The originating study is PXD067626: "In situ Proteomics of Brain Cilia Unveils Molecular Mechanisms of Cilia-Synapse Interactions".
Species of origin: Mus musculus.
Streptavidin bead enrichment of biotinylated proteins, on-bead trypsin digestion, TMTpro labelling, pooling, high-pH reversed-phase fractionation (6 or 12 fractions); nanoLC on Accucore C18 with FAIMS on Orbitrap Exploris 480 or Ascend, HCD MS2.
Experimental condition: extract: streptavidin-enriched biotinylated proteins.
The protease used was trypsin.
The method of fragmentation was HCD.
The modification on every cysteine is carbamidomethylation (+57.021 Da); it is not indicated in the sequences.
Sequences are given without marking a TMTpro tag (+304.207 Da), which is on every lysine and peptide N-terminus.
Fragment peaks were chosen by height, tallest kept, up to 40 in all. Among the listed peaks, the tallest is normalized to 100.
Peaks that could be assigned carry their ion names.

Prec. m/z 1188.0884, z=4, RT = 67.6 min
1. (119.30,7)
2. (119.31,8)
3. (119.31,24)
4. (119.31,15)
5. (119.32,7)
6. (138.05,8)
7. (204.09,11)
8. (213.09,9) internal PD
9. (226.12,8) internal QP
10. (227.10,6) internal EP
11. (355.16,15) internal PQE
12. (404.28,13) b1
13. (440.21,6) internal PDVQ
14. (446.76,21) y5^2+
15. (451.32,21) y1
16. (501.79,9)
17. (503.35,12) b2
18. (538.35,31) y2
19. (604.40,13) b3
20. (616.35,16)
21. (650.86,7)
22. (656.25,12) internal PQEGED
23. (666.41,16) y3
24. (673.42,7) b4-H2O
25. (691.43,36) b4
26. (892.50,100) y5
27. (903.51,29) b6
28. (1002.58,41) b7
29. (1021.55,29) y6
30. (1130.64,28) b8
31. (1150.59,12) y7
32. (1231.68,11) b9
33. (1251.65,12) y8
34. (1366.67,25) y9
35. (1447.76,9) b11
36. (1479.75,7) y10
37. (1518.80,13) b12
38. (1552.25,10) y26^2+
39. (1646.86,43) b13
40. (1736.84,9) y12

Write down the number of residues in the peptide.
Its length is 39 residues.

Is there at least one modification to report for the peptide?
No modifications to list.

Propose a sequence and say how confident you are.
VVTSPDVQTSEAQPQEGEDGLGSANLVEQLDTEEPEQSK [99%]

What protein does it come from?
Small ribosomal subunit protein mS27 (Mrps27, Q8BK72), residues 289 to 327.

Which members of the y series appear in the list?
y1, y2, y3, y5, y6, y7, y8, y9, y10, y12 and y26.

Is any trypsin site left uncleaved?
No missed sites.